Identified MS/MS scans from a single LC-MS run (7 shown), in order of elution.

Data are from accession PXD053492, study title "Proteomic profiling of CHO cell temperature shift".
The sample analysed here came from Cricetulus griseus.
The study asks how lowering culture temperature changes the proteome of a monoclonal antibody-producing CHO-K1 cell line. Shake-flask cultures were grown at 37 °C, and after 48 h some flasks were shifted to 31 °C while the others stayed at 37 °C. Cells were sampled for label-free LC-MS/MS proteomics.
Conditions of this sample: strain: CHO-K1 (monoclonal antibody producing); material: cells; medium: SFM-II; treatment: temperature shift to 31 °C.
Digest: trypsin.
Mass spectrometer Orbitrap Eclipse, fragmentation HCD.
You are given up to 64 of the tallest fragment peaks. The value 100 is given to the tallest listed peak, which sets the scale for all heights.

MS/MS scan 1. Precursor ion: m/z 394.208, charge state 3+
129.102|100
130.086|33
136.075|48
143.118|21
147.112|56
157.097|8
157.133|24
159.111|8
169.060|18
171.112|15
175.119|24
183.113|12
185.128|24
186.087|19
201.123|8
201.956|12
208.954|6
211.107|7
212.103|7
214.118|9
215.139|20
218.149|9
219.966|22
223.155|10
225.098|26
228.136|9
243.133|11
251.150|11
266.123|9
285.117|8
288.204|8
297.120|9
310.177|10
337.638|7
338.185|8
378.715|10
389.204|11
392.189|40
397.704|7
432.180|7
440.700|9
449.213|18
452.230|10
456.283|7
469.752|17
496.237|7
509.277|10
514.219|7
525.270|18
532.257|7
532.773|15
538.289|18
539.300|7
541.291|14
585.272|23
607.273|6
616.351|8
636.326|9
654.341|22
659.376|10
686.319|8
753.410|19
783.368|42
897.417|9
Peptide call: IAVNPTSHGER
Posterior probability: 0.99
Modifications: none
Theoretical neutral mass: 1179.5996 Da
Fragment assignments: a2 157.133; y1 175.119; b2 185.128; y7++ 392.189; y8-NH3++ 440.700; y8++ 449.213; y5 585.272; y6 686.319; y7 783.368; y8 897.417

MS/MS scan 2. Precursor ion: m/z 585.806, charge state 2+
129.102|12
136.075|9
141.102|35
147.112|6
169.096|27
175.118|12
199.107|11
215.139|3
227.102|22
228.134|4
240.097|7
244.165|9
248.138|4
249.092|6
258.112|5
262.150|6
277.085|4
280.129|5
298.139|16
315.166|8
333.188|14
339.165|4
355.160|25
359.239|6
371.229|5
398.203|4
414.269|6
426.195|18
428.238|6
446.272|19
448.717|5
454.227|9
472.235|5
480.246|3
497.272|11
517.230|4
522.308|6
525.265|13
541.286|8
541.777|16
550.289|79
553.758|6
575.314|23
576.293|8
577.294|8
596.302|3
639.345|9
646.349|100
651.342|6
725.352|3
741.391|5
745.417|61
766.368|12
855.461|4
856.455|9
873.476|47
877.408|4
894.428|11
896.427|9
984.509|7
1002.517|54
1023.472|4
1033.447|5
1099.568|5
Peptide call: APEQVAEIASR
Posterior probability: 0.99
Modifications: none
Theoretical neutral mass: 1169.6041 Da
Fragment assignments: a2 141.102; b2 169.096; y1 175.118; internal-PE-CO 199.107; internal-PE 227.102; internal-QV 228.134; y2 262.150; b3-H2O 280.129; b3 298.139; y6-NH3++ 315.166; y3 333.188; internal-PEQ 355.160; a4 398.203; b4 426.195; y8-H2O++ 428.238; y4 446.272; internal-PEQV 454.227; a5 497.272; b5 525.265; y10-H2O++ 541.286; y10-NH3++ 541.777; y10++ 550.289; y5 575.314; precursor-NH3++ 577.294; b6 596.302; y6 646.349; y7 745.417; y8-H2O 855.461; y8-NH3 856.455; y8 873.476; y9-H2O 984.509; y9 1002.517; y10 1099.568
Probably mixed in: M(+15.99)EQDEYALR [z=2] - b2 277.085; y3 359.239; y5 651.342; y6 766.368; y7 894.428; y8 1023.472

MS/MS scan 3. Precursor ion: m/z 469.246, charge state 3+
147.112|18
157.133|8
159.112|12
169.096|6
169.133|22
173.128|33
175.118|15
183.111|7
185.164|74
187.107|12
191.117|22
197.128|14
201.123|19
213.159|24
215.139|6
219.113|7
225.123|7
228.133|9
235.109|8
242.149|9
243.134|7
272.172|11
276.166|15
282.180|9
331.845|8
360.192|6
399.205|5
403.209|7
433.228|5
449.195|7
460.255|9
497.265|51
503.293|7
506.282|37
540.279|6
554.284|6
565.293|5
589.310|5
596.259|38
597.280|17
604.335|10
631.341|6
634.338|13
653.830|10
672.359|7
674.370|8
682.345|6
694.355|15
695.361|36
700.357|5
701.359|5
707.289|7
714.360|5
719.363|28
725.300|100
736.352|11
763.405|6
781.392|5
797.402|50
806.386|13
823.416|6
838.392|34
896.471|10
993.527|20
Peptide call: VLDLEM(+15.99)KGDIEK
Posterior probability: 0.85
Modifications: oxidation on M6
Theoretical neutral mass: 1404.7170 Da
Fragment assignments: y1 147.112; a2 185.164; b2 213.159; y10-CH4SO++ 565.293; y10++ 597.280; y11++ 653.830; y6-NH3 672.359
Probably mixed in: VSLNPVYQPHPR [z=3] - y1 175.118; b2 187.107; y2 272.172; y4 506.282; y5 634.338; y6 797.402; y7 896.471; y8 993.527

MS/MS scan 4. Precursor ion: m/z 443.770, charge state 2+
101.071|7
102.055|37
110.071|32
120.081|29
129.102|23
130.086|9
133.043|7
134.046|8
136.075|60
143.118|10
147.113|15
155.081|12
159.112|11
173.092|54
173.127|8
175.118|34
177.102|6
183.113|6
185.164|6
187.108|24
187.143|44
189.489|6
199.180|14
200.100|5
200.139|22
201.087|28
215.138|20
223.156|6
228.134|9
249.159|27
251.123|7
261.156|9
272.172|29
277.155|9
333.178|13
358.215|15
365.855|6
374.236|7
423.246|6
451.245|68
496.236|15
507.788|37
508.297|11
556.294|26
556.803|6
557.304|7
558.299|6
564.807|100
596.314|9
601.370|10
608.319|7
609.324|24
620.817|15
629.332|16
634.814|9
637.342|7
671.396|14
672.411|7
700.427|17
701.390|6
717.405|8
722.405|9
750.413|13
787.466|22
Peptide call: VSVNILNK
Posterior probability: 0.90
Modifications: none
Theoretical neutral mass: 885.5284 Da
From protein: SID1 transmembrane family member 2 isoform X1 (Sidt2, A0A8C2QL54)
Position in protein: 67-74
Fragment assignments: y1-H2O 129.102; y1-NH3 130.086; y1 147.113; a2 159.112; b2 187.108; y2 261.156; y3 374.236; y5 601.370; y6 700.427; y7 787.466

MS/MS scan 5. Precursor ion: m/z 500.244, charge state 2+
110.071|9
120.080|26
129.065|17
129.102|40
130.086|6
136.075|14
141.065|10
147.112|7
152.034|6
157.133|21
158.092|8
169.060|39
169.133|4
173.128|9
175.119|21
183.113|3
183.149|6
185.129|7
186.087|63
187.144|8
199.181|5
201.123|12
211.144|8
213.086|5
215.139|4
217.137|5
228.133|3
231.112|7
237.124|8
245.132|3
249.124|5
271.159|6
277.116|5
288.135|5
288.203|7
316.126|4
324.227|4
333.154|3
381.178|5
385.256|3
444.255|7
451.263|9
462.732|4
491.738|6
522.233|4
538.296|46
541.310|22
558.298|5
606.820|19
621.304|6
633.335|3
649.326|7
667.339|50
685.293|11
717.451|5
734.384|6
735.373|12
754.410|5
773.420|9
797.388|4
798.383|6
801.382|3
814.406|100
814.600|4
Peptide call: GQFESYLR
Posterior probability: 0.99
Modifications: none
Theoretical neutral mass: 998.4821 Da
From protein: Acid ceramidase (Asah1, A0A9J7EZ11)
Position in protein: 434-441
Fragment assignments: F immonium 120.080; Y immonium 136.075; a2 158.092; b2-NH3 169.060; y1 175.119; b2 186.087; internal-FE-CO 249.124; internal-FE 277.116; y2 288.203; b3-NH3 316.126; b3 333.154; y3 451.263; y7-H2O++ 462.732; precursor-NH3++ 491.738; y4 538.296; y5-H2O 649.326; y5 667.339; y6 814.406

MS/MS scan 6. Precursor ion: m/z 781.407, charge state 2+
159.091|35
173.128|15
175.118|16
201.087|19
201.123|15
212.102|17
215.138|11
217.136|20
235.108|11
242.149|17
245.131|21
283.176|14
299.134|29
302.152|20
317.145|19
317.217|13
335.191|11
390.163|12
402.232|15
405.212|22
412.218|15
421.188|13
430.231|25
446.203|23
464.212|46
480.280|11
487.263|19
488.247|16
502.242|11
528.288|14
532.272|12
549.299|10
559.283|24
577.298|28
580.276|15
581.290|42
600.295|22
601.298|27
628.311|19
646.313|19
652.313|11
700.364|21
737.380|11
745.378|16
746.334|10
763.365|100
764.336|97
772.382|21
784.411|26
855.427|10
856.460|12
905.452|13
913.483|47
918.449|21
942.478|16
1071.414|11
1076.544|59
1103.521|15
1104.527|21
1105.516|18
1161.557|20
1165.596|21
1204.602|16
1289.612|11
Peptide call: LMLQYGGVVNPSQR
Posterior probability: 0.99
Modifications: none
Theoretical neutral mass: 1560.8082 Da
From protein: Solute carrier family 25 member 32 (SLC25A32, Q6IZB5)
Position in protein: 148-161
Fragment assignments: y1 175.118; a2 217.136; b2 245.131; y4 487.263; y5 601.298; y6 700.364; y8 856.460; y9 913.483; y10 1076.544; y11 1204.602

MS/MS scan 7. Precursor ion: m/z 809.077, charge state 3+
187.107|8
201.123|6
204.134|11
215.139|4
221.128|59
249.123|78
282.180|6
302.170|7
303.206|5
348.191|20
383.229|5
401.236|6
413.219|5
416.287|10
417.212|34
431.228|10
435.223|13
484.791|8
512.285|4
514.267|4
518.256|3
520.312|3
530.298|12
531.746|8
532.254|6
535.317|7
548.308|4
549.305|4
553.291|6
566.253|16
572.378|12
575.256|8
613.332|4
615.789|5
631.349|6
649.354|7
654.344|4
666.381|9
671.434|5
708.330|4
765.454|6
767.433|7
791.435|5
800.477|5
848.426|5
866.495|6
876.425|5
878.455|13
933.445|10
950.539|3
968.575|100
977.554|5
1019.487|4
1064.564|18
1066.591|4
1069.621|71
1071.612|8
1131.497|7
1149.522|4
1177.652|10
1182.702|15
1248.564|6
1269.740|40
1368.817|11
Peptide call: LGPHESSPAGESVISVSELISAMK
Posterior probability: 0.90
Modifications: none
Theoretical neutral mass: 2424.2206 Da
Fragment assignments: y8-NH3++ 431.228; b11++ 531.746; y5 549.305; b12-H2O++ 566.253; b12++ 575.256; b13-H2O++ 615.789; b7 708.330; y7 791.435; a9 848.426; b9 876.425; y8 878.455; b10 933.445; y10 1064.564; b12-H2O 1131.497; b12 1149.522; y11 1177.652; b13 1248.564